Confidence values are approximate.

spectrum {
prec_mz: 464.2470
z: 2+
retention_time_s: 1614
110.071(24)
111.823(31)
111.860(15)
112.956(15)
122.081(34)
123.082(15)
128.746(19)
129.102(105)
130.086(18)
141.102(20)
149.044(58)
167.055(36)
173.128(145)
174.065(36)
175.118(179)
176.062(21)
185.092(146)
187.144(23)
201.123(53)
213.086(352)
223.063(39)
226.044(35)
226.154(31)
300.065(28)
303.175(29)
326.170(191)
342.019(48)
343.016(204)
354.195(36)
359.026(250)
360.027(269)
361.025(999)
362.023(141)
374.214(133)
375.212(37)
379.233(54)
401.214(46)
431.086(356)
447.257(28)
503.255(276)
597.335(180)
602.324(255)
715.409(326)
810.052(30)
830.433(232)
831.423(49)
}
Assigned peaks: 175.118 (y1), 303.175 (y2), 374.214 (y3), 503.255 (y4), 602.324 (y5), 715.409 (y6), 830.433 (y7), 213.086 (b2), 326.170 (b3), 185.092 (a2)
Matches:
- PDLVEAQR: high
Intensity explained: 38%
Bond coverage: 7 of 7
Protein: Deubiquitinating protein VCPIP1 (VCPIP1, Q96JH7)
Location: 1099-1106
Measured neutral mass: 926.479 Da

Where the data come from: The sample originates from Homo sapiens. Fragmented using HCD.